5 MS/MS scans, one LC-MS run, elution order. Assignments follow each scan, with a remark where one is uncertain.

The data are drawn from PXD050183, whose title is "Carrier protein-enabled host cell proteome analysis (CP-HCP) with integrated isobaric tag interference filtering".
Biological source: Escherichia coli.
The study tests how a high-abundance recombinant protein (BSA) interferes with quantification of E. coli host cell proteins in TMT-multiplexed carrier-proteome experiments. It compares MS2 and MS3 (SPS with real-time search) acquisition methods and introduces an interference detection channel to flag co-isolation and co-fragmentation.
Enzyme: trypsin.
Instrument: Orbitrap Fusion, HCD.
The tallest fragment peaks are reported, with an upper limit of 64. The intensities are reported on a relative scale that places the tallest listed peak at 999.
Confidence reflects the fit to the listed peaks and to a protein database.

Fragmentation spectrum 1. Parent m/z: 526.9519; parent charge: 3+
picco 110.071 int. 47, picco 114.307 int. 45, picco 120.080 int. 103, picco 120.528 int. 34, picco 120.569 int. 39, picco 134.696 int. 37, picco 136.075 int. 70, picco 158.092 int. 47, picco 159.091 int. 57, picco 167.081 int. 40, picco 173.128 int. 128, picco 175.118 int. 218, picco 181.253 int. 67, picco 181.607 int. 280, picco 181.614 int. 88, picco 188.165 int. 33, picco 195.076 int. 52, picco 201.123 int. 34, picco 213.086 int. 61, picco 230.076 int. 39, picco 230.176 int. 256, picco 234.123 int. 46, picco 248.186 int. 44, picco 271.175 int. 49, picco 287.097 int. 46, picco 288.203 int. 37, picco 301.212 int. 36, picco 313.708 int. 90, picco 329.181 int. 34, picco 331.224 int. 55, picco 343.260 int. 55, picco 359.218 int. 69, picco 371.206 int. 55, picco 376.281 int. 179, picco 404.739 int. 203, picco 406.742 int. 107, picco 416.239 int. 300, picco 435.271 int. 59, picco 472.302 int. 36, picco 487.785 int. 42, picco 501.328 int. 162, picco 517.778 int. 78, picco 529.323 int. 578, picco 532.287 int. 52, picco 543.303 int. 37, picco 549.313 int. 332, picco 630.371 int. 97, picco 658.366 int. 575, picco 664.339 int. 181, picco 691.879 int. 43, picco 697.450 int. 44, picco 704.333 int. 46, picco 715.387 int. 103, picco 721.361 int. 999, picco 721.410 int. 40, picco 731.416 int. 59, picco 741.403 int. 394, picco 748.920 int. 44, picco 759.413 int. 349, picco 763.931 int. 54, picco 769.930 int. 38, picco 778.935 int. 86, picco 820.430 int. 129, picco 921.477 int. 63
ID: [+229.1629]-EGLETVGDNFLR
Est. probability: 99%
Calculated mass: 1577.8252 Da | Precursor mass error: +5.5 ppm | Protein: 3-deoxy-manno-octulosonate cytidylyltransferase (kdsB, P04951) | Residues: 169-180 | Taxon: Escherichia coli | Precursor neutral mass: 1577.834 Da
Peak assignments:
picco 110.071 int. 47 (n/a), picco 114.307 int. 45 (n/a), picco 120.080 int. 103 (imm F), picco 120.528 int. 34 (n/a), picco 120.569 int. 39 (n/a), picco 134.696 int. 37 (n/a), picco 136.075 int. 70 (n/a), picco 158.092 int. 47 (y1-NH3+), picco 159.091 int. 57 (n/a), picco 167.081 int. 40 (n/a), picco 173.128 int. 128 (internal TV-CO), picco 175.118 int. 218 (y1+), picco 181.253 int. 67 (n/a), picco 181.607 int. 280 (n/a), picco 181.614 int. 88 (n/a), picco 188.165 int. 33 (n/a), picco 195.076 int. 52 (n/a), picco 201.123 int. 34 (internal TV), picco 213.086 int. 61 (n/a), picco 230.076 int. 39 (internal DN), picco 230.176 int. 256 (n/a), picco 234.123 int. 46 (n/a), picco 248.186 int. 44 (n/a), picco 271.175 int. 49 (y2-NH3+), picco 287.097 int. 46 (internal GDN), picco 288.203 int. 37 (y2+), picco 301.212 int. 36 (n/a), picco 313.708 int. 90 (n/a), picco 329.181 int. 34 (n/a), picco 331.224 int. 55 (n/a), picco 343.260 int. 55 (n/a), picco 359.218 int. 69 (n/a), picco 371.206 int. 55 (n/a), picco 376.281 int. 179 (n/a), picco 404.739 int. 203 (n/a), picco 406.742 int. 107 (n/a), picco 416.239 int. 300 (n/a), picco 435.271 int. 59 (y3+), picco 472.302 int. 36 (n/a), picco 487.785 int. 42 (n/a), picco 501.328 int. 162 (n/a), picco 517.778 int. 78 (n/a), picco 529.323 int. 578 (n/a), picco 532.287 int. 52 (y4-NH3+), picco 543.303 int. 37 (n/a), picco 549.313 int. 332 (y4+), picco 630.371 int. 97 (n/a), picco 658.366 int. 575 (b4+), picco 664.339 int. 181 (y5+), picco 691.879 int. 43 (n/a), picco 697.450 int. 44 (n/a), picco 704.333 int. 46 (y6-NH3+), picco 715.387 int. 103 (n/a), picco 721.361 int. 999 (y6+), picco 721.410 int. 40 (n/a), picco 731.416 int. 59 (a5+), picco 741.403 int. 394 (b5-H2O+), picco 748.920 int. 44 (n/a), picco 759.413 int. 349 (b5+), picco 763.931 int. 54 (n/a), picco 769.930 int. 38 (n/a), picco 778.935 int. 86 (n/a), picco 820.430 int. 129 (y7+), picco 921.477 int. 63 (y8+)

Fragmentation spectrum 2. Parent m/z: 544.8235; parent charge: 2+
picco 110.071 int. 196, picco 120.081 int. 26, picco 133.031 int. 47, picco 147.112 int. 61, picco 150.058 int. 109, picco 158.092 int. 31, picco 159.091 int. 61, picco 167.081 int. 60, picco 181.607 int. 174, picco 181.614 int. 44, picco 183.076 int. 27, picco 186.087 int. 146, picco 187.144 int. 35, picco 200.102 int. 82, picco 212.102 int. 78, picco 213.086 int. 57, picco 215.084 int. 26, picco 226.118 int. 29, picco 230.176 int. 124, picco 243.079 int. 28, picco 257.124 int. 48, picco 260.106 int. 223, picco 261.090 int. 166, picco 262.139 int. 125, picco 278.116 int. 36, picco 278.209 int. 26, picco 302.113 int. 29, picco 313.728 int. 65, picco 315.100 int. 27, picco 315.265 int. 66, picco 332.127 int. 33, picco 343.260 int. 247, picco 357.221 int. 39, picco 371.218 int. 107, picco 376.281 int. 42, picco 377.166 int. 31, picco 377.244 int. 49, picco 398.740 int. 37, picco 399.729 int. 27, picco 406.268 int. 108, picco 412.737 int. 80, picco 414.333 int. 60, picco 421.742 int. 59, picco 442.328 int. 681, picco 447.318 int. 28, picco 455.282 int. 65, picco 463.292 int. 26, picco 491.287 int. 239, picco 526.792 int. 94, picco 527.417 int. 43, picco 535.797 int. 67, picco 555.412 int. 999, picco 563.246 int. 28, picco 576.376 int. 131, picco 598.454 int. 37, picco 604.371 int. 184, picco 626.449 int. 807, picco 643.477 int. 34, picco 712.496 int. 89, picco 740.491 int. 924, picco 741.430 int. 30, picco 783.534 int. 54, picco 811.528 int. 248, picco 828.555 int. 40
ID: [+229.1629]-LVLANAQM
Est. probability: 99%
Calculated mass: 1087.6263 Da | Precursor mass error: +5.7 ppm | Protein: Aerobic glycerol-3-phosphate dehydrogenase (glpD, P13035) | Residues: 151-158 | Taxon: Escherichia coli | Precursor neutral mass: 1087.632 Da
Peak assignments:
picco 110.071 int. 196 (n/a), picco 120.081 int. 26 (n/a), picco 133.031 int. 47 (n/a), picco 147.112 int. 61 (n/a), picco 150.058 int. 109 (y1+), picco 158.092 int. 31 (internal AN-CO), picco 159.091 int. 61 (n/a), picco 167.081 int. 60 (n/a), picco 181.607 int. 174 (n/a), picco 181.614 int. 44 (n/a), picco 183.076 int. 27 (n/a), picco 186.087 int. 146 (internal AN), picco 187.144 int. 35 (n/a), picco 200.102 int. 82 (internal AQ), picco 212.102 int. 78 (n/a), picco 213.086 int. 57 (n/a), picco 215.084 int. 26 (n/a), picco 226.118 int. 29 (n/a), picco 230.176 int. 124 (n/a), picco 243.079 int. 28 (n/a), picco 257.124 int. 48 (internal ANA), picco 260.106 int. 223 (y2-H2O+), picco 261.090 int. 166 (y2-NH3+), picco 262.139 int. 125 (n/a), picco 278.116 int. 36 (y2+), picco 278.209 int. 26 (n/a), picco 302.113 int. 29 (n/a), picco 313.728 int. 65 (n/a), picco 315.100 int. 27 (n/a), picco 315.265 int. 66 (a1+), picco 332.127 int. 33 (y3-NH3+), picco 343.260 int. 247 (b1+), picco 357.221 int. 39 (n/a), picco 371.218 int. 107 (n/a), picco 376.281 int. 42 (n/a), picco 377.166 int. 31 (n/a), picco 377.244 int. 49 (n/a), picco 398.740 int. 37 (n/a), picco 399.729 int. 27 (n/a), picco 406.268 int. 108 (n/a), picco 412.737 int. 80 (n/a), picco 414.333 int. 60 (a2+), picco 421.742 int. 59 (n/a), picco 442.328 int. 681 (b2+), picco 447.318 int. 28 (n/a), picco 455.282 int. 65 (n/a), picco 463.292 int. 26 (n/a), picco 491.287 int. 239 (n/a), picco 526.792 int. 94 (n/a), picco 527.417 int. 43 (a3+), picco 535.797 int. 67 (n/a), picco 555.412 int. 999 (b3+), picco 563.246 int. 28 (n/a), picco 576.376 int. 131 (n/a), picco 598.454 int. 37 (a4+), picco 604.371 int. 184 (n/a), picco 626.449 int. 807 (b4+), picco 643.477 int. 34 (n/a), picco 712.496 int. 89 (a5+), picco 740.491 int. 924 (b5+), picco 741.430 int. 30 (n/a), picco 783.534 int. 54 (a6+), picco 811.528 int. 248 (b6+), picco 828.555 int. 40 (n/a)

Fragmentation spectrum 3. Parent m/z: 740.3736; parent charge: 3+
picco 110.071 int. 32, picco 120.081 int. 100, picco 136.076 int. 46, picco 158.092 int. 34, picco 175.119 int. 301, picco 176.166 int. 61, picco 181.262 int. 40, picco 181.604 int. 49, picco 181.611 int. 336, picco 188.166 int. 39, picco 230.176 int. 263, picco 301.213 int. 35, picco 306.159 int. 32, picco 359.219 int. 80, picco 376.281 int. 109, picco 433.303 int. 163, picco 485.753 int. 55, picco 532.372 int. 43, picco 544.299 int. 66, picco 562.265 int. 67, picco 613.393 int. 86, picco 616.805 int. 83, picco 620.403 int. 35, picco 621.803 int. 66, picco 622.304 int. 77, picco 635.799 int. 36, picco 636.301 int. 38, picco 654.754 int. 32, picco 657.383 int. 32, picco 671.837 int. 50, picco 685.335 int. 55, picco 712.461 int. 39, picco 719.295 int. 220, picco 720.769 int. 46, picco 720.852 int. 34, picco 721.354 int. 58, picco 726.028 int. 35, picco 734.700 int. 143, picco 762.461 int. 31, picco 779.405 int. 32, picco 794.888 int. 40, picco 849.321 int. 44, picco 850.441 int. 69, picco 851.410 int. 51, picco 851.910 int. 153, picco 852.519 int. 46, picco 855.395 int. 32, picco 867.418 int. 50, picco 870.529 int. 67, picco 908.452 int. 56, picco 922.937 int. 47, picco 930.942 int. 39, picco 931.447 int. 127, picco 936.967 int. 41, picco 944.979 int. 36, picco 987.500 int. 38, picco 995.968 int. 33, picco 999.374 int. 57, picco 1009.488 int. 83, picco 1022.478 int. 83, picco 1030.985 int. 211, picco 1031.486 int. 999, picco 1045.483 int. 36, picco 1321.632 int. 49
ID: [+229.1629]-EQGLNSENFVAFNLTER and a sodium ion in place of a proton (+21.982 Da), position not fixed by the fragments
Est. probability: 40%
Precursor neutral mass: 2218.099 Da
Peak assignments:
picco 110.071 int. 32 (n/a), picco 120.081 int. 100 (imm F), picco 136.076 int. 46 (n/a), picco 158.092 int. 34 (y1-NH3+), picco 175.119 int. 301 (y1+), picco 176.166 int. 61 (n/a), picco 181.262 int. 40 (n/a), picco 181.604 int. 49 (n/a), picco 181.611 int. 336 (n/a), picco 188.166 int. 39 (n/a), picco 230.176 int. 263 (n/a), picco 301.213 int. 35 (n/a), picco 306.159 int. 32 (n/a), picco 359.219 int. 80 (b1+), picco 376.281 int. 109 (n/a), picco 433.303 int. 163 (n/a), picco 485.753 int. 55 (n/a), picco 532.372 int. 43 (n/a), picco 544.299 int. 66 (b3+), picco 562.265 int. 67 (n/a), picco 613.393 int. 86 (n/a), picco 616.805 int. 83 (n/a), picco 620.403 int. 35 (n/a), picco 621.803 int. 66 (n/a), picco 622.304 int. 77 (n/a), picco 635.799 int. 36 (n/a), picco 636.301 int. 38 (n/a), picco 654.754 int. 32 (n/a), picco 657.383 int. 32 (b4+), picco 671.837 int. 50 (n/a), picco 685.335 int. 55 (n/a), picco 712.461 int. 39 (n/a), picco 719.295 int. 220 (n/a), picco 720.769 int. 46 (n/a), picco 720.852 int. 34 (n/a), picco 721.354 int. 58 (n/a), picco 726.028 int. 35 (n/a), picco 734.700 int. 143 (p-NH3+++), picco 762.461 int. 31 (n/a), picco 779.405 int. 32 (y6+), picco 794.888 int. 40 (n/a), picco 849.321 int. 44 (n/a), picco 850.441 int. 69 (y7+), picco 851.410 int. 51 (n/a), picco 851.910 int. 153 (n/a), picco 852.519 int. 46 (n/a), picco 855.395 int. 32 (n/a), picco 867.418 int. 50 (n/a), picco 870.529 int. 67 (n/a), picco 908.452 int. 56 (n/a), picco 922.937 int. 47 (n/a), picco 930.942 int. 39 (y16++), picco 931.447 int. 127 (n/a), picco 936.967 int. 41 (n/a), picco 944.979 int. 36 (n/a), picco 987.500 int. 38 (n/a), picco 995.968 int. 33 (n/a), picco 999.374 int. 57 (n/a), picco 1009.488 int. 83 (b7+), picco 1022.478 int. 83 (n/a), picco 1030.985 int. 211 (n/a), picco 1031.486 int. 999 (n/a), picco 1045.483 int. 36 (n/a), picco 1321.632 int. 49 (n/a)

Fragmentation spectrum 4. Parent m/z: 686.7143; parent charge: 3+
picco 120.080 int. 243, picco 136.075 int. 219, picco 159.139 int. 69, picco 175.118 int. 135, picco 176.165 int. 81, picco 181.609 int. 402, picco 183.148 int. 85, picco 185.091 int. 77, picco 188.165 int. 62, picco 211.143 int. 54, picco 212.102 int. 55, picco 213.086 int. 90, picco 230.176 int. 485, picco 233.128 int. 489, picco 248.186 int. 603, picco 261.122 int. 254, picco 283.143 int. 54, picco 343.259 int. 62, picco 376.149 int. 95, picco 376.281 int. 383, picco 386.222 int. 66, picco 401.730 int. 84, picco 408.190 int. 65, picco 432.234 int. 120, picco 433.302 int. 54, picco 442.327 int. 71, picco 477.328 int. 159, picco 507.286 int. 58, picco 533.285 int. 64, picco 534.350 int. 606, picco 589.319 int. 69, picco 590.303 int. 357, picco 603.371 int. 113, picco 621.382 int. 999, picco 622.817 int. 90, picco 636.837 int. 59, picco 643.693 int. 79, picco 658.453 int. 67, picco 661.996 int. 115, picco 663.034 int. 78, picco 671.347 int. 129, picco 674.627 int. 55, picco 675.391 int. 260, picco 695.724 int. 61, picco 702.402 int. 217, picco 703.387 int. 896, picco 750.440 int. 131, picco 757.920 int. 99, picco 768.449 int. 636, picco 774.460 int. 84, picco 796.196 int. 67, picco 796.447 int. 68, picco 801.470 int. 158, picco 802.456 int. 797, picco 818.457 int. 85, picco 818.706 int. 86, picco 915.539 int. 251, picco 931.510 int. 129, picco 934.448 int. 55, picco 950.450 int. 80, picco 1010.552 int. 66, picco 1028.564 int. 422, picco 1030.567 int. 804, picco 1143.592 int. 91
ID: [+229.1629]-SN[+0.9840]TGLVIDPYFSGTK[+229.1629]
Est. probability: 98%
Calculated mass: 2057.1087 Da | Precursor mass error: +6.0 ppm | Protein: Glycerol kinase (glpK, P0A6F4) | Residues: 127-141 | Taxon: Escherichia coli | Precursor neutral mass: 2057.121 Da
Peak assignments:
picco 120.080 int. 243 (imm F), picco 136.075 int. 219 (imm Y), picco 159.139 int. 69 (n/a), picco 175.118 int. 135 (n/a), picco 176.165 int. 81 (n/a), picco 181.609 int. 402 (n/a), picco 183.148 int. 85 (n/a), picco 185.091 int. 77 (internal DP-CO), picco 188.165 int. 62 (n/a), picco 211.143 int. 54 (n/a), picco 212.102 int. 55 (n/a), picco 213.086 int. 90 (internal DP), picco 230.176 int. 485 (n/a), picco 233.128 int. 489 (n/a), picco 248.186 int. 603 (n/a), picco 261.122 int. 254 (n/a), picco 283.143 int. 54 (n/a), picco 343.259 int. 62 (n/a), picco 376.149 int. 95 (n/a), picco 376.281 int. 383 (y1+), picco 386.222 int. 66 (n/a), picco 401.730 int. 84 (n/a), picco 408.190 int. 65 (n/a), picco 432.234 int. 120 (b2+), picco 433.302 int. 54 (n/a), picco 442.327 int. 71 (n/a), picco 477.328 int. 159 (y2+), picco 507.286 int. 58 (n/a), picco 533.285 int. 64 (b3+), picco 534.350 int. 606 (y3+), picco 589.319 int. 69 (n/a), picco 590.303 int. 357 (b4+), picco 603.371 int. 113 (y4-H2O+), picco 621.382 int. 999 (y4+), picco 622.817 int. 90 (n/a), picco 636.837 int. 59 (n/a), picco 643.693 int. 79 (n/a), picco 658.453 int. 67 (n/a), picco 661.996 int. 115 (n/a), picco 663.034 int. 78 (n/a), picco 671.347 int. 129 (n/a), picco 674.627 int. 55 (n/a), picco 675.391 int. 260 (a5+), picco 695.724 int. 61 (n/a), picco 702.402 int. 217 (n/a), picco 703.387 int. 896 (b5+), picco 750.440 int. 131 (y5-H2O+), picco 757.920 int. 99 (n/a), picco 768.449 int. 636 (y5+), picco 774.460 int. 84 (a6+), picco 796.196 int. 67 (n/a), picco 796.447 int. 68 (n/a), picco 801.470 int. 158 (n/a), picco 802.456 int. 797 (b6+), picco 818.457 int. 85 (n/a), picco 818.706 int. 86 (n/a), picco 915.539 int. 251 (b7+), picco 931.510 int. 129 (y6+), picco 934.448 int. 55 (n/a), picco 950.450 int. 80 (n/a), picco 1010.552 int. 66 (y7-H2O+), picco 1028.564 int. 422 (y7+), picco 1030.567 int. 804 (b8+), picco 1143.592 int. 91 (y8+)

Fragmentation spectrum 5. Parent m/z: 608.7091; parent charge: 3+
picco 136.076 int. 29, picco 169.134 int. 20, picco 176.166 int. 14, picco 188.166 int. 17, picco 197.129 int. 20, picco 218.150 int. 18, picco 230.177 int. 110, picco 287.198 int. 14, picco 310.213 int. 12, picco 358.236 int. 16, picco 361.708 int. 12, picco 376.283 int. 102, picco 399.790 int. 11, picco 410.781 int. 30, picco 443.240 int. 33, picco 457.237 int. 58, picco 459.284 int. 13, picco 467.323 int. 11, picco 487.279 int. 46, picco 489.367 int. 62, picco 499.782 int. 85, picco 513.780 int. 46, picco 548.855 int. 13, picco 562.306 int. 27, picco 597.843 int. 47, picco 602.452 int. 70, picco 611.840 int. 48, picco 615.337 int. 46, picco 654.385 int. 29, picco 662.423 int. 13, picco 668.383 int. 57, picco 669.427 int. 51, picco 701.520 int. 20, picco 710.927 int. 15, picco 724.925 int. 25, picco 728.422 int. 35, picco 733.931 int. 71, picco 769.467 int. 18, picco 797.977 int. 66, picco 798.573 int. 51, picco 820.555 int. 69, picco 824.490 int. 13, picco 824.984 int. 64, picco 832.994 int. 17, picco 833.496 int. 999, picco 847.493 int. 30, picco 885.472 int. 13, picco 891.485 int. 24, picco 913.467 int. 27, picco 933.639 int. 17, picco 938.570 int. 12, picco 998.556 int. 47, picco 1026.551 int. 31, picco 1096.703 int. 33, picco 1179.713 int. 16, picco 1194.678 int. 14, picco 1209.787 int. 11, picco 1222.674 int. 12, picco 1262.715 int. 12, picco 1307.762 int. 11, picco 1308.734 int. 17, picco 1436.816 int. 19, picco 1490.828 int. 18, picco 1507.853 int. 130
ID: unidentified
Precursor neutral mass: 1823.105 Da